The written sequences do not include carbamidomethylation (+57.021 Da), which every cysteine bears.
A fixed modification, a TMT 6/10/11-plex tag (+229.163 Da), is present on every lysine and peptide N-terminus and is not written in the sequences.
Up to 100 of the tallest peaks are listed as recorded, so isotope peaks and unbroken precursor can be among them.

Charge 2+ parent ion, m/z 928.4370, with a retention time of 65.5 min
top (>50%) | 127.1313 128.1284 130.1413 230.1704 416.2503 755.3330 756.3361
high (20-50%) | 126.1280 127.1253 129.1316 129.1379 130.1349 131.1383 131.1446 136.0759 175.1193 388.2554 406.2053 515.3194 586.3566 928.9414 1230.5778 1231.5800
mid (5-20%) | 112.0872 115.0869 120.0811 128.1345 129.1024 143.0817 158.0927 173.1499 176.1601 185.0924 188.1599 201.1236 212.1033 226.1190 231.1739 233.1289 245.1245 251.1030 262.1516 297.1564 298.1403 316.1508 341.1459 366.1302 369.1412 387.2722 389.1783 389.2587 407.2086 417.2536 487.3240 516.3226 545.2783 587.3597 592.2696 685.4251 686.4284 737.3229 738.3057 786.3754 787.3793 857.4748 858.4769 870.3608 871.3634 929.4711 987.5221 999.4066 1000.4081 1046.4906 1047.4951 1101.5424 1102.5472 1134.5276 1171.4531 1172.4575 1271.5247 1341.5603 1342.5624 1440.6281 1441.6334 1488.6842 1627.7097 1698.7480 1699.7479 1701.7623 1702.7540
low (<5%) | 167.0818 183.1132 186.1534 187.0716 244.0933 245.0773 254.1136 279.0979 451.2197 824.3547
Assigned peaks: y1 = 175.1193; y2 = 262.1516; y4 = 406.2053; y6 = 592.2696; y7 = 755.3330; y8 = 870.3608; y9 = 999.4066; y11 = 1171.4531; y13 = 1341.5603; y14 = 1440.6281; b1 = 416.2503; b2 = 515.3194; b3 = 586.3566; b4 = 685.4251; b6 = 857.4748; b8 = 1101.5424; y1-NH3 = 158.0927; y2-NH3 = 245.1245; y4-NH3 = 389.1783; y7-H2O = 737.3229; y7-NH3 = 738.3057; a1 = 388.2554; a2 = 487.3240; int GE = 187.0716; int GEG = 244.0933; int DE = 245.0773; int N[Deamidated]Y-CO = 251.1030; int N[Deamidated]Y = 279.0979; R-NH3 immonium = 112.0872; Y immonium = 136.0759; whole tag = 230.1704; reporter ion = 126.1280; reporter ion = 127.1253; reporter ion = 127.1313; reporter ion = 128.1284; reporter ion = 128.1345; reporter ion = 129.1316; reporter ion = 129.1379; reporter ion = 130.1349; reporter ion = 130.1413; reporter ion = 131.1383; reporter ion = 131.1446; whole tag M+1 = 231.1739; a1 M+1 = 389.2587; y4 M+1 = 407.2086; b1 M+1 = 417.2536; b2 M+1 = 516.3226; b3 M+1 = 587.3597; b4 M+1 = 686.4284; y7 M+1 = 756.3361; y8 M+1 = 871.3634; y9 M+1 = 1000.4081
Shortlist:
- WVAVGDEN[Deamidated]YGEGSSR (99%)
PTMs: deamidation on N8
Chemical formula: C77[13C]4H119N20[15N]O29
Theoretical neutral mass: 1854.8587 Da
Precursor error: +0.4 ppm
Bonds covered: 11 of 14
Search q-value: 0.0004
Protein's organism: Drosophila melanogaster
Residues the ladder does not order: G5-D6, G10-E11, G12-S13

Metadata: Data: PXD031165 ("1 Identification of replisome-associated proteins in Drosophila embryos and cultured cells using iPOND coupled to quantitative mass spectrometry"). Organism: Drosophila melanogaster. Experimental condition: extract: iPOND streptavidin pull-down of EdU-labelled nascent chromatin; multiplexed conditions: EdU pulse and thymidine chase replicates. Digested with trypsin. MS/MS fragmentation: HCD.